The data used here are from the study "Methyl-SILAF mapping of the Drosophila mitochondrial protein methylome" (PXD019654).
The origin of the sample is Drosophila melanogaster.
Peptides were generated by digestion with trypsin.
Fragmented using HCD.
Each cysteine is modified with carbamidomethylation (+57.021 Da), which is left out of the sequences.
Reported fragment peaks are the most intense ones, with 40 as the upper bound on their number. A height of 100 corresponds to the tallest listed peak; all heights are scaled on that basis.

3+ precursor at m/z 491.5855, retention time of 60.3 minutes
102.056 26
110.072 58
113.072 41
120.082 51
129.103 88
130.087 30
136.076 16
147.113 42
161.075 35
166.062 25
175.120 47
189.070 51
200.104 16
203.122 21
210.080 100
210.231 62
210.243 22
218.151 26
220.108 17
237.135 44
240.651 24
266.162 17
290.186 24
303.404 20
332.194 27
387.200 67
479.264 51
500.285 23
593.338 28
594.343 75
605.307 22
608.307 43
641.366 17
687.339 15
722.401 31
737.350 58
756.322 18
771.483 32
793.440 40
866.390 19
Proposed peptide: VHKEIEEEFNAK, 99%
Mods: none
Molecular formula: C65H101N17O22
Theoretical neutral mass: 1471.7307 Da
Explained intensity: 39%
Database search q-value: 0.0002
Observed mass: 1471.735 Da
Fragment assignments: 102.056 E immonium, 110.072 H immonium, 120.082 F immonium, 129.103 y1-18, 130.087 y1-17, 147.113 y1, 218.151 y2, 237.135 b2, 332.194 y3, 479.264 y4, 608.307 y5, 687.339 y11^2, 737.350 y6, 866.390 y7